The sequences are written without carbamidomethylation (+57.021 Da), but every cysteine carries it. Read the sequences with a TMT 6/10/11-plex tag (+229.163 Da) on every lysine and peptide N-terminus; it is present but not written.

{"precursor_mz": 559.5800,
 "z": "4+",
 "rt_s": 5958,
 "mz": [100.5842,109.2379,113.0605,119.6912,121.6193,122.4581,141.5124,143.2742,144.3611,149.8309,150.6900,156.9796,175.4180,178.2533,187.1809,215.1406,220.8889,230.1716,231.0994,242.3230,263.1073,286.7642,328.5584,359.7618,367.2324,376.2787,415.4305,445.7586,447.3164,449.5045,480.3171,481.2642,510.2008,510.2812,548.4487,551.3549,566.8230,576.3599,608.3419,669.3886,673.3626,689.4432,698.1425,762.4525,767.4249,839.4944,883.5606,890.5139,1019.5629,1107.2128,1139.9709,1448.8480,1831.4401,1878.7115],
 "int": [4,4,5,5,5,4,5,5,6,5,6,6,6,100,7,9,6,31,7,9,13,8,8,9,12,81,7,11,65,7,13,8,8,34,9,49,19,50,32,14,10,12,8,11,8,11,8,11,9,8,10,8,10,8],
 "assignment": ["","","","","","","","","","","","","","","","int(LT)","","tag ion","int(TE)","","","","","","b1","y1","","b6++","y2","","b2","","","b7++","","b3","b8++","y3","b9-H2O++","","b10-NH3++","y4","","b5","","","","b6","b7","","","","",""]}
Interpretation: HLAPNQELTEALLEAK [0.99]
Elemental formula: C94[13C]8H169N23[15N]2O30 | Precursor mass error: +10.4 ppm | Intensity explained: 57% | Bond coverage: 11 of 15 | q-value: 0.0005 | Taxon: Desulfitobacterium hafniense | Measured neutral mass: 2234.291 Da | Specificity: one end was not made by the enzyme | Order not fixed by the main ion series: P4-N5, T9-L12

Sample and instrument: The sample originates from Desulfitobacterium hafniense DCB-2. Enzymatic digestion was performed using trypsin. Acquisition details: instrument Orbitrap Fusion Lumos, fragmentation HCD.